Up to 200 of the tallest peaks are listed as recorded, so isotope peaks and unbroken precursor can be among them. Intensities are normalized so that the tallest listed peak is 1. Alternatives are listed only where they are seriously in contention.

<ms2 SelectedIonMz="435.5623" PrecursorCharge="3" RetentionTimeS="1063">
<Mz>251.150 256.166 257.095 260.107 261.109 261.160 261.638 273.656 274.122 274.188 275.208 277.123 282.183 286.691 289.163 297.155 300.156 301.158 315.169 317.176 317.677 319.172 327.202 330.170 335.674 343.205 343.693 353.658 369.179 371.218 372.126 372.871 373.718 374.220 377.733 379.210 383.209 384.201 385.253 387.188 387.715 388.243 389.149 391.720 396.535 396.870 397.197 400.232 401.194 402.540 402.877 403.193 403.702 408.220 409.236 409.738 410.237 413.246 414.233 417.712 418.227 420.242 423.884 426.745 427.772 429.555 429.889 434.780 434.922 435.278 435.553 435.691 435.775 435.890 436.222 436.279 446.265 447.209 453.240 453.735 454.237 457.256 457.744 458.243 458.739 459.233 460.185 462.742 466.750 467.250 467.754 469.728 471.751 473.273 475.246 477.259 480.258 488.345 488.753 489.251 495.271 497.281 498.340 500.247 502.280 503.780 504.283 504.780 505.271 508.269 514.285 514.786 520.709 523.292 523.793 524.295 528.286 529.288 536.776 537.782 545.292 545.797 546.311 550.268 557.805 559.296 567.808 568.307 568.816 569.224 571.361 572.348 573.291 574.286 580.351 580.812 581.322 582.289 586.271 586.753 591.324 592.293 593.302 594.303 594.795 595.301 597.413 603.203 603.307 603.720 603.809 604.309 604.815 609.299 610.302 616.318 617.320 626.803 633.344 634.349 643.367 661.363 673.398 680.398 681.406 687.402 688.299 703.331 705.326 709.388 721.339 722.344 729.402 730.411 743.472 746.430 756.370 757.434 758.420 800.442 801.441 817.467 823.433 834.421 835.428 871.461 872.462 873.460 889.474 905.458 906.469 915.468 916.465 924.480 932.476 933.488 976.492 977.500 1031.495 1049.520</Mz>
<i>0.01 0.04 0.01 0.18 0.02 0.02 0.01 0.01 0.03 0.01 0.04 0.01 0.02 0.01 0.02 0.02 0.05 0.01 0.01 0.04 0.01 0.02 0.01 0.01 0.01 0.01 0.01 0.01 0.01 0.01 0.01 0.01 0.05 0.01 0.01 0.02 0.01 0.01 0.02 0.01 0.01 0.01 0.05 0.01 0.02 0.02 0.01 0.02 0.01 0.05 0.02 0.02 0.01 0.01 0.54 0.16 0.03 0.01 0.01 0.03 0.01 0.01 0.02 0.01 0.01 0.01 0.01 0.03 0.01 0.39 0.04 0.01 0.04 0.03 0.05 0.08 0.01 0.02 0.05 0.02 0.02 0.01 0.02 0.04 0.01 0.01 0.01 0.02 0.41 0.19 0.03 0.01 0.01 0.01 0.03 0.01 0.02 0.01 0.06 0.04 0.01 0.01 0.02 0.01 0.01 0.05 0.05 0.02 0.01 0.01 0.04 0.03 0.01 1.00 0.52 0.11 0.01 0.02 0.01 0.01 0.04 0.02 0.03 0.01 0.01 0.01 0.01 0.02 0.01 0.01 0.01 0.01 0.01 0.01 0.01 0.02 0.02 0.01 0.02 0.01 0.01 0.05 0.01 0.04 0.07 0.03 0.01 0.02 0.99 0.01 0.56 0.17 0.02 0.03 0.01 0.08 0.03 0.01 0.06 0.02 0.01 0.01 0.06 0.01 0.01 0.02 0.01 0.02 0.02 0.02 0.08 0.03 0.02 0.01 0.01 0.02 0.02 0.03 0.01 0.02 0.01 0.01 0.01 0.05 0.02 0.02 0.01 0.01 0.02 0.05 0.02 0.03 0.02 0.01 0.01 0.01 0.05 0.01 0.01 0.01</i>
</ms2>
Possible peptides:
#1 VC(cam)LDALSASGRR, probability 99%
PTMs: carbamidomethylation on C2; Precursor error: -1.2 ppm; Bonds covered: 8 of 11; Protein: RNA polymerase sigma-70 factor, ECF subfamily (MXAN_6058, Q1CZI0); Location: 71-82; Taxon: Myxococcus xanthus; Measured neutral mass: 1303.665 Da; Residues whose order the peaks leave open: A8-S9, G10-R12
Labelled peaks: 260.107 [b2+], 261.109 [b2+ isotope], 273.656 [y5++], 274.122 [C(cam)L internal], 300.156 [LDA internal], 301.158 [LDA internal isotope], 317.176 [y6++], 317.677 [y6++ isotope], 371.218 [y3-NH3+], 373.718 [y7++], 374.220 [y7++ isotope], 387.188 [DALS internal], 388.243 [y3+], 389.149 [C(cam)LD internal], 400.232 [y8-H2O++], 402.540 [y11+++], 402.877 [y11+++ isotope], 409.236 [y8++], 409.738 [y8++ isotope], 410.237 [y8++ 2nd isotope], 429.555 [prec-H2O+++], 429.889 [prec-H2O+++ isotope], 457.744 [y9-H2O++], 458.243 [y4-NH3+], 460.185 [C(cam)LDA internal], 466.750 [y9++], 467.250 [y9++ isotope], 467.754 [y9++ 2nd isotope], 514.285 [y10-H2O++], 514.786 [y10-H2O++ isotope], 523.292 [y10++], 523.793 [y10++ isotope], 524.295 [y10++ 2nd isotope], 529.288 [y5-NH3+], 546.311 [y5+], 594.303 [y11-H2O++], 594.795 [y11-NH3++], 595.301 [y11-NH3++ isotope], 603.307 [y11++], 603.809 [y11++ isotope], 604.309 [y11++ 2nd isotope], 604.815 [y11++ 3rd isotope], 616.318 [y6-NH3+], 617.320 [y6-NH3+ isotope], 633.344 [y6+], 634.349 [y6+ isotope], 729.402 [y7-NH3+], 730.411 [y7-NH3+ isotope], 746.430 [y7+], 800.442 [y8-NH3+], 801.441 [y8-NH3+ isotope], 817.467 [y8+], 915.468 [y9-NH3+], 916.465 [y9-NH3+ isotope]
Probably mixed in: GKEFQDITNETFKGK (4+, m/z 436.22): 315.169 [b3+], 705.326 [b6+], 709.388 [y6+], 823.433 [y7+], 924.480 [y8+]

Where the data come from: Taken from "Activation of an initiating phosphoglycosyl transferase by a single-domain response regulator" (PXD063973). Taxonomy: Myxococcus xanthus DK 1622. The peptides come from proteins digested with trypsin. Spectra from Orbitrap Exploris 480, fragmentation method HCD.